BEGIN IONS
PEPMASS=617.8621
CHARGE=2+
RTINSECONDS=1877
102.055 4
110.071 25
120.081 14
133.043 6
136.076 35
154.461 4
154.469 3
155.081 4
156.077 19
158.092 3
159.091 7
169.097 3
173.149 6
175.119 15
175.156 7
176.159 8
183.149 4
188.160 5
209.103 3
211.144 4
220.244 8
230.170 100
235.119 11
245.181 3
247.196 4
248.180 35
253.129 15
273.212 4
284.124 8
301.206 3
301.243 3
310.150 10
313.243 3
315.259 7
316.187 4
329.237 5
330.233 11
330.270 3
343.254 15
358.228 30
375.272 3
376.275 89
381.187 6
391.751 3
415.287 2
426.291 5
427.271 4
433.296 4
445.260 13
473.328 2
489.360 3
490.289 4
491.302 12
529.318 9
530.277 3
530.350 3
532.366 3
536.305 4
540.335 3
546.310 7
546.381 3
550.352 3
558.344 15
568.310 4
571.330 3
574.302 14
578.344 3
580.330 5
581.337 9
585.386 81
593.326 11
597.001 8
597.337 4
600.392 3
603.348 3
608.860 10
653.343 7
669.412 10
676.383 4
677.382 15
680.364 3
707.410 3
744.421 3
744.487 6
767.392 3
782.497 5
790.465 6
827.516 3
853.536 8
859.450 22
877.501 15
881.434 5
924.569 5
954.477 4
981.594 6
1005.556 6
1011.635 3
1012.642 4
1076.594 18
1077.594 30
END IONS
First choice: [+229.1629]-AGSLWDK[+229.1629] 0.99
Modifications: a TMT 6/10/11-plex tag on the N-terminus and a TMT 6/10/11-plex tag on K7; Monoisotopic mass: 1233.7123 Da; Precursor error: -2.2 ppm; Matched intensity: 36%; Bond coverage: 6 of 6; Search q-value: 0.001; Measured neutral mass: 1233.710 Da
Peak assignments: intact tag at 230.170, y1 at 376.275, b2 at 358.228, b6 at 859.450, y3 at 677.382, y5 at 877.501, b4 at 558.344, b3 at 445.260, y2 at 491.302, a2 at 330.233, p-H2O 2+ at 608.860, immonium W at 159.091, y4 at 790.465, a1 at 273.212, a4 at 530.350, b5 at 744.421, b1 at 301.206, b4-H2O at 540.335

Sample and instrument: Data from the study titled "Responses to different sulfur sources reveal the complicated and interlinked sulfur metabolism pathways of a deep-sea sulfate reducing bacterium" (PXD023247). In terms of species, the sample is from Oceanidesulfovibrio marinus. Experimental condition: run type: fraction series; strain: CS1; material: cells. The proteins underwent trypsin digestion. MS instrument: Q Exactive Plus | fragmentation: HCD.